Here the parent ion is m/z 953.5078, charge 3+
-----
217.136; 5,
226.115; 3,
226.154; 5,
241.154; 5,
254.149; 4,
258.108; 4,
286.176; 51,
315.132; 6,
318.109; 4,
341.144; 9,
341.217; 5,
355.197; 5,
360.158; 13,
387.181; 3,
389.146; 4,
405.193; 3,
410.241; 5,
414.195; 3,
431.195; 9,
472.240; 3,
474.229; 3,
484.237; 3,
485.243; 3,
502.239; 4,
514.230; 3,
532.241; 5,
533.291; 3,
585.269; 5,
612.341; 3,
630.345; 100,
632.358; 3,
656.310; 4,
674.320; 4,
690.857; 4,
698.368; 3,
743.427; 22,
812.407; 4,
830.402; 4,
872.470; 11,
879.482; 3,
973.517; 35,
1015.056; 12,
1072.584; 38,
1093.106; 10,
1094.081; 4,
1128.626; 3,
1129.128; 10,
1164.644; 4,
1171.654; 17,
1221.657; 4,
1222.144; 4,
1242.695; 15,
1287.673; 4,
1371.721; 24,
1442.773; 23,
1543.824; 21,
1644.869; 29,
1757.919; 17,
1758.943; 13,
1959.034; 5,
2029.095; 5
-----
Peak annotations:
mz,ion
405.193,y3 +EEK
533.291,y4 +K
630.345,y5 +P
743.427,y6 +I
872.470,y7 +E
973.517,y8 +T
1072.584,y9 +V
1171.654,y10 +V
1242.695,y11 +A
1371.721,y12 +E
1442.773,y13 +A
1543.824,y14 +T
1644.869,y15 +T
879.482,y16(2+) +L
2029.095,y19 +ASL
1015.056,y19(2+)
1093.106,y21(2+) +GV
1128.626,y22(2+) +A
1221.657,y24(2+) +DA
286.176,b3 +TAL
532.241,b5 +MD
674.320,b7 +AA
830.402,b9 +GV
387.181,y3-H2O
612.341,y5-H2O
514.230,b5-H2O
585.269,b6-H2O
656.310,b7-H2O
812.407,b9-H2O
226.154,int. PK
258.108,int. DAA
315.132,int. DAAG
318.109,int. MDA
355.197,int. PKE
360.158,int. LMD
389.146,int. MDAA
431.195,int. ALMD
484.237,int. PKEE
Matches:
#1 TALMDAAGVASLLTTAEAVVTEIPKEEK [secure, 99%]
Calculated monoisotopic mass: 2857.4994 Da
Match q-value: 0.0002
Observed mass: 2857.502 Da
Residues whose order the peaks leave open: T1-L3, G8-V9, A10-L12, E26-K28

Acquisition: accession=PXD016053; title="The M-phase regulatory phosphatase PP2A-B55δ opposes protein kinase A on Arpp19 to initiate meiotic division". The sample derives from Xenopus laevis. The digestion used trypsin. Instrument of acquisition: Q Exactive Plus.